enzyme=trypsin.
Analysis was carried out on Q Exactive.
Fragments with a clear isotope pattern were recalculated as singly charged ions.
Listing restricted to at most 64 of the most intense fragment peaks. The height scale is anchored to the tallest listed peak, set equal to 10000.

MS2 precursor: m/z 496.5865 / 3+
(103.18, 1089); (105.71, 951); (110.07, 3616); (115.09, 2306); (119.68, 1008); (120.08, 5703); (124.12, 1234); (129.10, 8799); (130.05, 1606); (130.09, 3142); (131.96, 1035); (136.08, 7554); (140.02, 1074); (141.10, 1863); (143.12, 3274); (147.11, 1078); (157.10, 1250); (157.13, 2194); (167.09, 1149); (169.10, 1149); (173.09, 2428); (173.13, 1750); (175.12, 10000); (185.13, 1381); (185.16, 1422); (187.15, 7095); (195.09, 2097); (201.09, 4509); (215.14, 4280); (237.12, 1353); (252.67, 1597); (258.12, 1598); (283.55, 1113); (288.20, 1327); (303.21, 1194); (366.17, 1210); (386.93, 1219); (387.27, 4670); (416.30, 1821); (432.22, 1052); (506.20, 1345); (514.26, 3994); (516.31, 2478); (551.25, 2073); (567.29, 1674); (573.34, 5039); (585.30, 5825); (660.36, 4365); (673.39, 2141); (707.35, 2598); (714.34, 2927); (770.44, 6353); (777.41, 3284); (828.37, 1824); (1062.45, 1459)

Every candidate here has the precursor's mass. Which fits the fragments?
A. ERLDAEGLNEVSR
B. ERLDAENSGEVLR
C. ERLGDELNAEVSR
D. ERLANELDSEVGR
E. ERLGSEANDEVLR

Answer: B

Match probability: 99%
Labelled peaks: {"y1": 175.12, "y2": 288.20, "y3": 387.27, "b4": 514.26, "y4": 516.31, "b10^2": 551.25, "b5-H2O": 567.29, "y5": 573.34, "b5": 585.30, "y6": 660.36, "b6": 714.34, "b7": 828.37}